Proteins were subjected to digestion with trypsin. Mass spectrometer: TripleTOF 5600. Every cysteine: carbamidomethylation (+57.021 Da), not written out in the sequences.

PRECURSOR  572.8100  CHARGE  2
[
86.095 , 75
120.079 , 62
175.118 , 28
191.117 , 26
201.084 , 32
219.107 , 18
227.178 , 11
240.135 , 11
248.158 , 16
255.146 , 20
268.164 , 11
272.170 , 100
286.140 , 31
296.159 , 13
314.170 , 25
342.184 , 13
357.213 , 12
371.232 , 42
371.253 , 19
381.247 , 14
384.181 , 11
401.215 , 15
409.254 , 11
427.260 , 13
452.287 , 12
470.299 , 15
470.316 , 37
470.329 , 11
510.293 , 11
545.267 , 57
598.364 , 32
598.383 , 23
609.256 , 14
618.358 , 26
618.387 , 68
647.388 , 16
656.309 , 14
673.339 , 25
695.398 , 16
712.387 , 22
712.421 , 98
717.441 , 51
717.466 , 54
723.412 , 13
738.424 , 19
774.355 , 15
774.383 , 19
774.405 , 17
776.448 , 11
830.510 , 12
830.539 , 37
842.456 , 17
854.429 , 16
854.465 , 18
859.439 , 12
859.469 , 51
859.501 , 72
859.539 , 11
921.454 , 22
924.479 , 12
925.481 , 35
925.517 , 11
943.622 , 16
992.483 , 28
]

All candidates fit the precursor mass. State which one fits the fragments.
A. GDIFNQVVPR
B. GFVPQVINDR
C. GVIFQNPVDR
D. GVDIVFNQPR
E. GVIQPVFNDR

Option A. Series b and y, matched ions: 8 for A, 2 for B, 1 for C, 2 for D and 1 for E.

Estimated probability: 99%
Ion assignments:
- 86.095: Imm-L/I
- 120.079: Imm-F
- 175.118: y1
- 255.146: y2-NH3
- 272.170: y2
- 286.140: b3
- 470.316: y4
- 598.364: y5
- 712.421: y6
- 774.383: b7
- 842.456: y7-NH3
- 859.469: y7